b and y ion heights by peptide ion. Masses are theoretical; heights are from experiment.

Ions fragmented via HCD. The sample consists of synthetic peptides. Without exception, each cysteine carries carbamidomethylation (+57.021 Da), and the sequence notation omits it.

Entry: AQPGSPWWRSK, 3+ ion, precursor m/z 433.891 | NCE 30
147.113(5%) = y1
200.103(50%) = b2
234.145(3%) = y2
381.706(3%) = y5++
390.246(10%) = y3
430.232(56%) = y6++
473.748(20%) = y7++
502.259(15%) = y8++
550.785(100%) = y9++
576.325(31%) = y4
762.405(24%) = y5
859.457(72%) = y6
946.489(18%) = y7
1003.511(39%) = y8

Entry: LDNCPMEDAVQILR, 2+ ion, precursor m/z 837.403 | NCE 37
175.119(23%) = y1
229.118(19%) = b2
288.203(10%) = y2
343.161(21%) = b3
401.287(7%) = y3
503.192(4%) = b4
529.346(12%) = y4
586.311(4%) = y10++
628.414(8%) = y5
699.451(37%) = y6
814.478(25%) = y7
943.521(24%) = y8
1074.561(21%) = y9
1171.614(100%) = y10
1331.645(6%) = y11

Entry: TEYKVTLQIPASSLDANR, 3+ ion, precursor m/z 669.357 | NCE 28
175.119(1%) = y1
231.098(10%) = b2
360.199(8%) = y3
394.161(2%) = b3
418.232(2%) = b7++
465.736(70%) = y9++
475.226(8%) = y4
482.261(13%) = b8++
522.278(5%) = y10++
538.803(2%) = b9++
588.310(5%) = y5
621.324(4%) = b5
675.342(9%) = y6
722.372(3%) = b6
762.374(26%) = y7
833.411(17%) = y8
835.456(8%) = b7
888.486(2%) = y16++
930.464(100%) = y9
963.515(31%) = b8
1043.548(4%) = y10
1076.599(17%) = b9